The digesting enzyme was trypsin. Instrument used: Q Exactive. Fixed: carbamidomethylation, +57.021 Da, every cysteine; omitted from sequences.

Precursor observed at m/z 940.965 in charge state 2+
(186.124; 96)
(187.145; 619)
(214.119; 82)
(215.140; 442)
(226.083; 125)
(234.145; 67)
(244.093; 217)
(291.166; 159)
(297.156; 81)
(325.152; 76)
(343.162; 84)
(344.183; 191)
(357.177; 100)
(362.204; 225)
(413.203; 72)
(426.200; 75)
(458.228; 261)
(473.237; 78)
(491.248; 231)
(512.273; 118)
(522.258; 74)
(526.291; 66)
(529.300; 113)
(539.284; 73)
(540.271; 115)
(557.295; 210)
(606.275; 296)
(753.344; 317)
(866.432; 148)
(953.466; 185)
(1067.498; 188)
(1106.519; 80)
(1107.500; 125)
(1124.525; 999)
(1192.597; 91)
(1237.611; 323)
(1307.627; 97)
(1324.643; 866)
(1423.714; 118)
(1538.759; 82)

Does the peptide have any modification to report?
Nope.

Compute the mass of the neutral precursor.
1879.915 Da, the result of (m/z minus 1.00728) times 2.

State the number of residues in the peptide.
A total of 18 residues.

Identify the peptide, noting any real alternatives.
1. TLENVSIGNSLFDEAGSK (prob. 0.99)

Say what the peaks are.
m/z 186.124: int. NV-CO
m/z 187.145: a2
m/z 214.119: int. NV
m/z 215.140: b2
m/z 226.083: int. EN-H2O
m/z 234.145: y2
m/z 244.093: int. EN
m/z 291.166: y3
m/z 325.152: int. ENV-H2O
m/z 343.162: int. ENV
m/z 344.183: b3
m/z 357.177: int. LEN
m/z 362.204: y4
m/z 458.228: b4
m/z 473.237: y5-H2O
m/z 491.248: y5
m/z 529.300: a5
m/z 539.284: b5-H2O
m/z 540.271: b5-NH3
m/z 557.295: b5
m/z 606.275: y6
m/z 753.344: y7
m/z 866.432: y8
m/z 953.466: y9
m/z 1067.498: y10
m/z 1106.519: y11-H2O
m/z 1107.500: y11-NH3
m/z 1124.525: y11
m/z 1237.611: y12
m/z 1307.627: y13-NH3
m/z 1324.643: y13
m/z 1423.714: y14